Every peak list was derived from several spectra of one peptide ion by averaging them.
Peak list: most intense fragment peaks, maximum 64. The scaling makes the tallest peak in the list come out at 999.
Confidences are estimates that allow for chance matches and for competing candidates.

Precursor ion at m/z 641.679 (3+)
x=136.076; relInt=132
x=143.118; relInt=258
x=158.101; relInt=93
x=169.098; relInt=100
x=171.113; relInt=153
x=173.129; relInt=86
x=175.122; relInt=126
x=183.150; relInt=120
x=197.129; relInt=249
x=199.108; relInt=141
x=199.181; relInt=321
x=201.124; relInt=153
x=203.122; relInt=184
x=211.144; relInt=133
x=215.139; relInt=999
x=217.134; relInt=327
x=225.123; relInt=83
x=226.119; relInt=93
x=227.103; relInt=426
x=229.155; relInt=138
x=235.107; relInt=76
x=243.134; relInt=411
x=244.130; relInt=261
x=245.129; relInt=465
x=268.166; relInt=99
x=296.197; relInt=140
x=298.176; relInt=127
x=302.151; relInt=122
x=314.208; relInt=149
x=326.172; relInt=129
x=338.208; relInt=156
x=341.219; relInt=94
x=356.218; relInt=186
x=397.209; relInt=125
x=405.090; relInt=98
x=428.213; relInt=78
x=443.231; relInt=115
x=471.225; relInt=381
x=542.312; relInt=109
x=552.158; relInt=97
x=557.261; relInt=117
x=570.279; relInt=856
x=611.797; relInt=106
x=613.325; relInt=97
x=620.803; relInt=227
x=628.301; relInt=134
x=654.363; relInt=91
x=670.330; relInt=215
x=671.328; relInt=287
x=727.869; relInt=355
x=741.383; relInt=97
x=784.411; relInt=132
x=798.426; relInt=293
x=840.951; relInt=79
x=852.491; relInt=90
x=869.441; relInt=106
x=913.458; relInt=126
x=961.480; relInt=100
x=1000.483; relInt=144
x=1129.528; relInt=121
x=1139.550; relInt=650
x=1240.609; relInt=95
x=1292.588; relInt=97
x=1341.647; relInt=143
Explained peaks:
175.122 → y1 +R
670.330 → y5
798.426 → y6 +K
913.458 → y7 +D
1139.550 → y9 +PE
570.279 → y9^2+
1240.609 → y10 +T
620.803 → y10^2+
1341.647 → y11 +T
671.328 → y11^2+
727.869 → y12^2+ +I
784.411 → y13^2+ +I
840.951 → y14^2+ +L
243.134 → b2 +EI
356.218 → b3 +L
611.797 → y10-H2O^2+
225.123 → b2-H2O
338.208 → b3-H2O
215.139 → a2
171.113 → internal TP-CO
199.108 → internal TP
227.103 → internal PE
244.130 → internal DK
136.076 → imm Y
First choice: EILIITTPEDKGYFQR
Assignment confidence: 99%
Not ruled out: n/a
Modified residues: none; Molecular formula: C88H139N21O27; Matched intensity: 53%; Protein: Glucose-1-phosphate thymidylyltransferase 2 (rffH, P61887); Organism: Escherichia coli; Stretches of unproven order: E1-I2, P8-E9, G12-Q15

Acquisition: The sample derives from Escherichia coli. Fragmentation | HCD.